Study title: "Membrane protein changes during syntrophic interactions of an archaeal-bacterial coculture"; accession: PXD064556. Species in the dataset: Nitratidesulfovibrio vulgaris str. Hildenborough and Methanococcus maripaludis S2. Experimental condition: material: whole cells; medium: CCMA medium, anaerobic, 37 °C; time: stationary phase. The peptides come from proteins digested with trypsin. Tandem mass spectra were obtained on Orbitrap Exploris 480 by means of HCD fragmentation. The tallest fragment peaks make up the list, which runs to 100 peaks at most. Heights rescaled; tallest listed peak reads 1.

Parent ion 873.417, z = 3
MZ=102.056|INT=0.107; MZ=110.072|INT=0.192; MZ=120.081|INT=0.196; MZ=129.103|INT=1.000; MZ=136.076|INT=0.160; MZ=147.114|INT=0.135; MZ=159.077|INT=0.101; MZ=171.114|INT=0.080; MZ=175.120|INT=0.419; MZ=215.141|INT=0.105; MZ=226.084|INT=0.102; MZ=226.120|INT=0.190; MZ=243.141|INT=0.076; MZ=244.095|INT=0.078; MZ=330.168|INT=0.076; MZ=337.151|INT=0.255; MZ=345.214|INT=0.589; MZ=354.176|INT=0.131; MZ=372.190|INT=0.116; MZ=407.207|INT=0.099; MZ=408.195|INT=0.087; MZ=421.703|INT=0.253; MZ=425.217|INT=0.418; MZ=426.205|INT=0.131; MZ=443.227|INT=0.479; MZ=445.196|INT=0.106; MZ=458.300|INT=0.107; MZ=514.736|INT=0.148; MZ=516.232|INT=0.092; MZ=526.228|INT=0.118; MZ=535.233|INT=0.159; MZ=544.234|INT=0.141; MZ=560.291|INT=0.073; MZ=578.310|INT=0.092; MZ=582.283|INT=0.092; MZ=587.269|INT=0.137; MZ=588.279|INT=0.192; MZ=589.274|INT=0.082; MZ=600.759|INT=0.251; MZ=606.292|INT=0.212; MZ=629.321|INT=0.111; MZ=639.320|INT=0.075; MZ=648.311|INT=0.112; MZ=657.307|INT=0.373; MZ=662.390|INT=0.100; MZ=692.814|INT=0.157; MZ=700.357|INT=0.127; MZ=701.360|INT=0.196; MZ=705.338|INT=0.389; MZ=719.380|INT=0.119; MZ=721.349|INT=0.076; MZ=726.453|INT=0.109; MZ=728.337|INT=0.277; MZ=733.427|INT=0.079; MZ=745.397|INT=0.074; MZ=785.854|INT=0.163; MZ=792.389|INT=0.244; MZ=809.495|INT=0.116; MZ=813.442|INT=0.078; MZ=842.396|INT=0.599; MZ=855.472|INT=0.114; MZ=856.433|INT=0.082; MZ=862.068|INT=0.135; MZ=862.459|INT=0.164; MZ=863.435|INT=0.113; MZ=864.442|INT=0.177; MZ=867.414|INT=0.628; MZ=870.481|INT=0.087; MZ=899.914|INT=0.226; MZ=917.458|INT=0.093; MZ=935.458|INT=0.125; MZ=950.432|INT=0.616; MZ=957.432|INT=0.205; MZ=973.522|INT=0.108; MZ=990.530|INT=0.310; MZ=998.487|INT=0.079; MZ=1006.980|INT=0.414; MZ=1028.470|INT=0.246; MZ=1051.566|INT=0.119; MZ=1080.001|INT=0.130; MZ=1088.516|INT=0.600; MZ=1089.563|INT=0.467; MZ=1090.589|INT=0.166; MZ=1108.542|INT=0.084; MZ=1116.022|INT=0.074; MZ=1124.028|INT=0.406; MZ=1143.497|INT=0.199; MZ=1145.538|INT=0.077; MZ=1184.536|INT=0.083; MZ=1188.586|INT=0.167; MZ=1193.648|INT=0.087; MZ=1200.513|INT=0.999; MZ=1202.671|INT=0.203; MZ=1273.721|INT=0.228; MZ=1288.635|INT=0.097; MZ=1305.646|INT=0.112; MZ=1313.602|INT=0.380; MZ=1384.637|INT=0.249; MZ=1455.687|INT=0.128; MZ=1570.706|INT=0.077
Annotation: 175.120 -> y1 +R; 535.233 -> y4 +NMD; 648.311 -> y5 +I; 705.338 -> y6 +G; 842.396 -> y7 +H; 421.703 -> y7++; 957.432 -> y8 +D; 1028.470 -> y9 +A; 514.736 -> y9++; 1143.497 -> y10 +D; 1200.513 -> y11 +G; 600.759 -> y11++; 1313.602 -> y12 +I; 657.307 -> y12++; 1384.637 -> y13 +A; 692.814 -> y13++; 1455.687 -> y14 +A; 728.337 -> y14++; 1570.706 -> y15 +D; 785.854 -> y15++; 899.914 -> y17++ +DL; 950.432 -> y18++ +T; 1006.980 -> y19++ +L; 1088.516 -> y20++ +Y; 1124.028 -> y21++ +A; 792.389 -> y22+++ +K; 244.095 -> b2 +EN; 372.190 -> b3 +K; 443.227 -> b4 +A; 606.292 -> b5 +Y; 719.380 -> b6 +L; 935.458 -> b8 +TD; 582.283 -> b10++ +LD; 1305.646 -> b12 +AA; 1080.001 -> y20-NH3++; 226.084 -> b2-H2O; 354.176 -> b3-H2O; 425.217 -> b4-H2O; 426.205 -> b4-NH3; 588.279 -> b5-H2O; 589.274 -> b5-NH3; 701.360 -> b6-H2O; 917.458 -> b8-H2O; 1145.538 -> b10-H2O; 1288.635 -> b12-NH3; 102.056 -> a1; 867.414 -> parent-H2O+++; 171.114 -> int(IG); 215.141 -> int(LT); 330.168 -> int(LTD); 445.196 -> int(TDLD); 110.072 -> H immonium; 136.076 -> Y immonium
Proposed sequence: ENKAYLTDLDAAIGDADHGINMDR
Probability correct: 0.99
Modified residues: none
Molecular formula: C109H172N32O41S
Matched intensity: 63%
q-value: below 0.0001
Residues whose order the peaks leave open: E1-N2, N21-D23